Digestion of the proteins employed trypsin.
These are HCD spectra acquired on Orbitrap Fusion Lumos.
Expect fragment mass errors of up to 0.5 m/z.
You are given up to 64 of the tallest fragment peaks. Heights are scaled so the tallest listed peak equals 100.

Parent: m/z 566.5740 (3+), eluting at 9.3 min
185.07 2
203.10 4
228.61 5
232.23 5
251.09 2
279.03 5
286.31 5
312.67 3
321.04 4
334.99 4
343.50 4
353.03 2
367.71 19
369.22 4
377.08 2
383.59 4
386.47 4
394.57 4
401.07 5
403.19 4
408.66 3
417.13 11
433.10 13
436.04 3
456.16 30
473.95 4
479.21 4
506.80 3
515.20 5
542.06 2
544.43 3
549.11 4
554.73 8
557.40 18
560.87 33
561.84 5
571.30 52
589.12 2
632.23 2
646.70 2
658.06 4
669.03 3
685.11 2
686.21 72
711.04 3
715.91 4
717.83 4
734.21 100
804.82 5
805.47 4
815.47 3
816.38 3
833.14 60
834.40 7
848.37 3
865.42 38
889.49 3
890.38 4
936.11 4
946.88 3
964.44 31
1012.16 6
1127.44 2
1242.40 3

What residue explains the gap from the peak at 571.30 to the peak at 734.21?
Peak-to-peak difference 162.91; matches tyrosine (Y), residue mass 163.06.

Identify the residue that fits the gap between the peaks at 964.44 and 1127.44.
The match is tyrosine (Y): gap 163.00, residue mass 163.06.

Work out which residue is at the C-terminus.
It is arginine (R).

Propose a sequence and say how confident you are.
RDENGNFMYDSHGR (confident, 99%)

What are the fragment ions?
ion	m/z
y2+	232.23
y3+	369.22
y4+	456.16
y5+	571.30
y6+	734.21
y6++	367.71
y7+	865.42
y7++	433.10
y8++	506.80
b3+	401.07
b4+	515.20
b6+	686.21
b7+	833.14
b7++	417.13
b8+	964.44
b9+	1127.44
b10+	1242.40
prec-H2O+++	560.87